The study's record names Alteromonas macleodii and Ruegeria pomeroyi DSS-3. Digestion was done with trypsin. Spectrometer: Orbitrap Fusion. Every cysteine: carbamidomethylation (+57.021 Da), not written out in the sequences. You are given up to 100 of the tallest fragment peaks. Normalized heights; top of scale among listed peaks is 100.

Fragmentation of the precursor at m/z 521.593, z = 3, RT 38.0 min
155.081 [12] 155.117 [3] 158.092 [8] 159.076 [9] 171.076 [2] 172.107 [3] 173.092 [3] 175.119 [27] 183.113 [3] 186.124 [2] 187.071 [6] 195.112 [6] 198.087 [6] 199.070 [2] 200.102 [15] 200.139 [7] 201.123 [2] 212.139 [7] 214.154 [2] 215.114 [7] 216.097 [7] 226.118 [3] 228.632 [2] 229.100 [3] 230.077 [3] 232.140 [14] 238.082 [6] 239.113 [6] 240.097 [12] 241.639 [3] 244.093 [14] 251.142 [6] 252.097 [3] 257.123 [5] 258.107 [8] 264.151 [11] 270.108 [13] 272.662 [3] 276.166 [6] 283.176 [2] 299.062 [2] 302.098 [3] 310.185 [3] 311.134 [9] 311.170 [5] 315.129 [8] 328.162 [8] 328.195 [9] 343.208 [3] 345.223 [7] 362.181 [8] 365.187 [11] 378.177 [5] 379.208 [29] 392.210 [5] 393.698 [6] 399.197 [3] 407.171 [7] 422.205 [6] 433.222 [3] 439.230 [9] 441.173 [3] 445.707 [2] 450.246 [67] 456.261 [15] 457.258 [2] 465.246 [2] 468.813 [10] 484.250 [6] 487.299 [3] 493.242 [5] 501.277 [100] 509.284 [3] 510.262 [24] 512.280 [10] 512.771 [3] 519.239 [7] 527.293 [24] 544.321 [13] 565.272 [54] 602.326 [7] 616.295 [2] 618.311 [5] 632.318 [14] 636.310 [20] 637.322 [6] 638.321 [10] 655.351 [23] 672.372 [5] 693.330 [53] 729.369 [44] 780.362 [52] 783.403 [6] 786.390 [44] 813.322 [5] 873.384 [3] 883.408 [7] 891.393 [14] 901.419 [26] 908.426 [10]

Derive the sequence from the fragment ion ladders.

Charge 3+ and m/z 521.593 put the neutral mass of the precursor at 1561.757 Da.

With water plus a proton (19.018) as the starting point, the y ladder from the C-terminus reads:
y1 175.119: +156.101 = R
y2 232.140: +57.021 = G
y3 379.208: +147.068 = F
y4 450.246: +71.038 = A
y5 565.272: +115.026 = D
y6 636.310: +71.038 = A
y7 693.330: +57.020 = G
y8 780.362: +87.032 = S
y9 908.426: +128.064 = Q
From the final y ion to the full peptide (MH+): 654.34 = an open gap

The b ions, taken from the N-terminus, build up from a proton (1.007):
b2 200.139: +199.132 = a gap consistent with A + K
b3 328.195: +128.056 = Q
b4 456.261: +128.066 = Q
b5 527.293: +71.032 = A
b6 655.351: +128.058 = Q
b7 783.403: +128.052 = Q

These singly charged ions give only part of the sequence: [199.132 Da]QQAQQSGADAFGR.

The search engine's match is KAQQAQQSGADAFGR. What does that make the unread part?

- KA: calculated 199.132, observed 199.132
Peptide mass: 1561.760 Da (calculated).

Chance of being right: 0.99
Peak labels:
158.092 → y1-NH3
159.076 → int. AD-CO
172.107 → int. AQ-CO
175.119 → y1
183.113 → b2-NH3
187.071 → int. AD
198.087 → int. QS-H2O
200.102 → int. AQ
200.139 → b2
215.114 → y2-NH3
216.097 → int. QS
228.632 → b4++
232.140 → y2
244.093 → int. GAD
257.123 → int. QQ
258.107 → int. ADA
264.151 → b5++
310.185 → b3-H2O
311.170 → b3-NH3
315.129 → int. GADA
328.162 → int. AQQ
328.195 → b3
362.181 → y3-NH3
379.208 → y3
392.210 → b7++
399.197 → int. AQQA
433.222 → y4-NH3
439.230 → b4-NH3
445.707 → y9-H2O++
450.246 → y4
456.261 → b4
509.284 → b5-H2O
510.262 → b5-NH3
527.293 → b5
565.272 → y5
636.310 → y6
638.321 → b6-NH3
655.351 → b6
693.330 → y7
780.362 → y8
783.403 → b7
891.393 → y9-NH3
908.426 → y9